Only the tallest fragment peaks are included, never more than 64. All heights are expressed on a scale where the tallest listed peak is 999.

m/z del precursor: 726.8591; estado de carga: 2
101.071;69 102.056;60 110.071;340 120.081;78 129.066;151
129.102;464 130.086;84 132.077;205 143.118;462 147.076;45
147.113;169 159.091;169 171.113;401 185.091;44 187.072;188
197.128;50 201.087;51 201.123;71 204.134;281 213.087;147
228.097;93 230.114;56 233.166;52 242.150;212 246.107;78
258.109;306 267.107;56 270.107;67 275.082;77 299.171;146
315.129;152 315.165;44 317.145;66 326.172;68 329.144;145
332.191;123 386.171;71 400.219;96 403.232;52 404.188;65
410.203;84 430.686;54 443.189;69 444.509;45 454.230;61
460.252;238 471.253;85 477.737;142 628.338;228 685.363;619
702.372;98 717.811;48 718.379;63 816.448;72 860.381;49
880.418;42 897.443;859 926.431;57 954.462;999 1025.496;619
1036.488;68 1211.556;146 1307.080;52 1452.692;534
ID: GIAGEAGPDGPAGAQGK 0.99
Modified residues: none
Chemical formula: C60H97N19O23
Calculated mass: 1451.7005 Da
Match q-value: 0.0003
Species: Nematostella vectensis
Residues whose order the peaks leave open: G1-I2, P8-D9, P11-A12
Fragment matches:
imm(Q)	101.071
imm(E)	102.056
internal AG	129.066
y1-H2O	129.102
y1-NH3	130.086
a2	143.118
y1	147.113
b2	171.113
internal PD-CO	185.091
internal GE	187.072
internal EA	201.087
y2	204.134
internal PD	213.087
b3	242.150
internal AGE	258.109
internal GPD	270.107
b4	299.171
internal GEAG	315.129
y3-NH3	315.165
internal AGEA	329.144
y3	332.191
y4	403.232
b5-H2O	410.203
y5	460.252
y11^2	477.737
y7	628.338
y8	685.363
y10-NH3	880.418
y10	897.443
y11	954.462
y12	1025.496
y14	1211.556

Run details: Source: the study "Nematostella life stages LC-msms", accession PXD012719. Sample: Nematostella vectensis. enzyme=trypsin. Acquisition was done on Q Exactive. Fragment m/z values are singly charged equivalents where a charge could be assigned, and as recorded otherwise.